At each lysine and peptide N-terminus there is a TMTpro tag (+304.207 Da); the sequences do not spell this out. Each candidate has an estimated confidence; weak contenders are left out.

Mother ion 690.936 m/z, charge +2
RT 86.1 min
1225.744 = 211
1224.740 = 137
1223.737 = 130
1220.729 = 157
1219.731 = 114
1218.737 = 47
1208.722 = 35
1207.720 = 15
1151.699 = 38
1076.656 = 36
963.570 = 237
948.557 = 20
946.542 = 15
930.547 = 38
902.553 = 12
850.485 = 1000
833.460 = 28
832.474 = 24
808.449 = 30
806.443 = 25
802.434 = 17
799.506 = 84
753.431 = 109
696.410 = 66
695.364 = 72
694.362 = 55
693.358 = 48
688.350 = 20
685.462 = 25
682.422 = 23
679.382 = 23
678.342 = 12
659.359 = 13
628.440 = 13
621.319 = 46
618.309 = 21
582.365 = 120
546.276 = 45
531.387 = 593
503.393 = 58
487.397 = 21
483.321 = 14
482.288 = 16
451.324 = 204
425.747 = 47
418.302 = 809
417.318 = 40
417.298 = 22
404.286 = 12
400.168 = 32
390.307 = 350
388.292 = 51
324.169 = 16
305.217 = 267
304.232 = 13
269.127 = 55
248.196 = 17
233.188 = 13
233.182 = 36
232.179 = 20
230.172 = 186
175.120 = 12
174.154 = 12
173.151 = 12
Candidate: ILPGNMK - 99%
Modifications: only the fixed ones; Molecular formula: C50[13C]14H111N11[15N]4O15S; Cleavages seen: 6 of 6; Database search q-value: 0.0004; Source protein: Alanine--tRNA ligase, cytoplasmic (Aars1, Q8BGQ7); Taxon: Mus musculus; Precursor neutral mass: 1379.857 Da
Annotation:
1225.744 = 211 n/a
1224.740 = 137 n/a
1223.737 = 130 n/a
1220.729 = 157 n/a
1219.731 = 114 n/a
1218.737 = 47 n/a
1208.722 = 35 n/a
1207.720 = 15 n/a
1151.699 = 38 n/a
1076.656 = 36 n/a
963.570 = 237 y6
948.557 = 20 n/a
946.542 = 15 y6-NH3
930.547 = 38 b6
902.553 = 12 a6
850.485 = 1000 y5
833.460 = 28 y5-NH3
832.474 = 24 n/a
808.449 = 30 n/a
806.443 = 25 n/a
802.434 = 17 n/a
799.506 = 84 b5
753.431 = 109 y4
696.410 = 66 y3
695.364 = 72 n/a
694.362 = 55 n/a
693.358 = 48 n/a
688.350 = 20 n/a
685.462 = 25 b4
682.422 = 23 prec-NH3^2
679.382 = 23 y3-NH3
678.342 = 12 n/a
659.359 = 13 n/a
628.440 = 13 b3
621.319 = 46 n/a
618.309 = 21 n/a
582.365 = 120 y2
546.276 = 45 n/a
531.387 = 593 b2
503.393 = 58 a2
487.397 = 21 n/a
483.321 = 14 n/a
482.288 = 16 y6^2
451.324 = 204 y1
425.747 = 47 y5^2
418.302 = 809 b1
417.318 = 40 n/a
417.298 = 22 n/a
404.286 = 12 n/a
400.168 = 32 internal PGNM
390.307 = 350 a1
388.292 = 51 n/a
324.169 = 16 n/a
305.217 = 267 whole tag
304.232 = 13 n/a
269.127 = 55 internal PGN
248.196 = 17 n/a
233.188 = 13 n/a
233.182 = 36 n/a
232.179 = 20 n/a
230.172 = 186 n/a
175.120 = 12 n/a
174.154 = 12 n/a
173.151 = 12 n/a

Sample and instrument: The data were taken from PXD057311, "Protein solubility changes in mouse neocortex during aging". Species of origin: Mus musculus. Sample details: run type: fraction series; material: neocortex; fraction: basic pH fraction 30. Protease: trypsin. Spectra were recorded on Orbitrap Exploris 480 using HCD fragmentation.